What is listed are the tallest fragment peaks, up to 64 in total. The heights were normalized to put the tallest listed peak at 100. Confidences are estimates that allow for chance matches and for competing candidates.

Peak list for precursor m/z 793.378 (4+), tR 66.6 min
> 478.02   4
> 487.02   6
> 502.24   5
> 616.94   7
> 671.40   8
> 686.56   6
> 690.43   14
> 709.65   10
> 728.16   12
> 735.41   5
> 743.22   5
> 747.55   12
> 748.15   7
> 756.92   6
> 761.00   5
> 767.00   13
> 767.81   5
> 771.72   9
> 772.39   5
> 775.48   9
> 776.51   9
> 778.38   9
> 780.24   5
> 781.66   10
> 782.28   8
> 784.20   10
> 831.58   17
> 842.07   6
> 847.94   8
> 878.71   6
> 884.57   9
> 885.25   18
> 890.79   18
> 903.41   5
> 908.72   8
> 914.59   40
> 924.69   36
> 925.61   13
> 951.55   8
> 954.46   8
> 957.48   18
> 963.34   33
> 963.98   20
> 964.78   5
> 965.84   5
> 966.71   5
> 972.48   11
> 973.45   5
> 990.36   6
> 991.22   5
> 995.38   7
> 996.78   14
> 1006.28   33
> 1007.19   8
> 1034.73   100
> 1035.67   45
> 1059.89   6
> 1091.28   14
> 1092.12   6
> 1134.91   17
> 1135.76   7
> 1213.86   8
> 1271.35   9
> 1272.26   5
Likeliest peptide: SPVFAQDGTSIGYWEDLSGTKHYYYTGK, 0.99
Modified residues: none
Intensity explained: 42%
Observed mass: 3169.483 Da
Fragment matches:
b5+ 502.24
y12++ 709.65
y13++ 767.00
y14++ 831.58
y23+++ 890.79
b9+ 903.41
y15++ 924.69
y25+++ 963.34
b10-H2O+ 972.48
b10+ 990.36
y16++ or b19++ 1006.28
y17++ 1034.73
y18++ 1091.28
y19++ 1134.91
y21++ 1213.86
y22++ 1271.35

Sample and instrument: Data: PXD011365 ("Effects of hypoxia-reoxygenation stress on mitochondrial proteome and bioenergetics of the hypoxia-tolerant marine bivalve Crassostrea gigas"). This sample is of Magallana gigas origin. Conditions of this sample: material: gill mitochondria. Cleaved with trypsin. Peptide fragmentation: CID. Low-resolution MS/MS; allow 0.5 m/z on fragment masses.